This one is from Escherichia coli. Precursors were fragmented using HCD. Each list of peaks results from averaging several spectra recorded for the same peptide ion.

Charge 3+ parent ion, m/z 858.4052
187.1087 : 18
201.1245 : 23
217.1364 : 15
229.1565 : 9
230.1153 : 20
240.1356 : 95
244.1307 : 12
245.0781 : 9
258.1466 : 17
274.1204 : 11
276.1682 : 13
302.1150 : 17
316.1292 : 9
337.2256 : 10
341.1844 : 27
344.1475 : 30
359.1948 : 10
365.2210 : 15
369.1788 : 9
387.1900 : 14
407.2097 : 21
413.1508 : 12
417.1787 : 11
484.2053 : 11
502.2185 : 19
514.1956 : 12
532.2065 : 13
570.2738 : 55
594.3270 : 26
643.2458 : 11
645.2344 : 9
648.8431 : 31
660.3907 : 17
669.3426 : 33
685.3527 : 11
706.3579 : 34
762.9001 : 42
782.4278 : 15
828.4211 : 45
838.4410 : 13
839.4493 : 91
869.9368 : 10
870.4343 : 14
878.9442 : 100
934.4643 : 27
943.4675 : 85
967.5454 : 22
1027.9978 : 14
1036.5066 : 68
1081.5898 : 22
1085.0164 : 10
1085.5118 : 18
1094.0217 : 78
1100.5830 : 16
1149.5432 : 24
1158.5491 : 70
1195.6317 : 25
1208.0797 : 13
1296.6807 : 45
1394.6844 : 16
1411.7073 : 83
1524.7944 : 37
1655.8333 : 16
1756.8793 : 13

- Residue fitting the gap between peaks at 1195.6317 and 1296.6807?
  For a gap of 101.0490, the match is threonine (T), with residue mass 101.0477.

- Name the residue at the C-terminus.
  Arginine, i.e. R.

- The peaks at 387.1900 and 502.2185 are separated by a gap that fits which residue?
  They sit 115.0285 apart, and that matches aspartate (D) (residue mass 115.0269).

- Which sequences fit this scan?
  ASVEDWETMIDTNNKGLVYMTR
Confidence in the match: 99%

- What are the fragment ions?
  276.1682 → y2
407.2097 → y3
570.2738 → y4
669.3426 → y5
782.4278 → y6
839.4493 → y7
967.5454 → y8
1081.5898 → y9
1195.6317 → y10
1296.6807 → y11
648.8431 → y11^2
1411.7073 → y12
706.3579 → y12^2
1524.7944 → y13
762.9001 → y13^2
1655.8333 → y14
828.4211 → y14^2
1756.8793 → y15
878.9442 → y15^2
943.4675 → y16^2
1036.5066 → y17^2
1094.0217 → y18^2
1158.5491 → y19^2
1208.0797 → y20^2
258.1466 → b3
387.1900 → b4
502.2185 → b5
1394.6844 → y12-NH3
869.9368 → y15-H2O^2
870.4343 → y15-NH3^2
934.4643 → y16-H2O^2
1027.9978 → y17-NH3^2
1085.0164 → y18-H2O^2
1085.5118 → y18-NH3^2
240.1356 → b3-H2O
369.1788 → b4-H2O
484.2053 → b5-H2O
359.1948 → a4
187.1087 → SV internal
245.0781 → ED internal
274.1204 → DW-CO internal
302.1150 → DW internal
316.1292 → WE internal
344.1475 → VED internal
417.1787 → WET internal
532.2065 → DWET internal

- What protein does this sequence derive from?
  NADP-dependent 3-hydroxy acid dehydrogenase YdfG (ydfG, P39831), residues 94 to 115.

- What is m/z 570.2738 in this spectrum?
  At m/z 570.2738 the ion is y4, which denotes the last 4 residues (YMTR), charge 1+.

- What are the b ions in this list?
  b3, b4 and b5.

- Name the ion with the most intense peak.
  Identity of m/z 878.9442: y15^2 - the last 15 residues (TMIDTNNKGLVYMTR), charge 2+.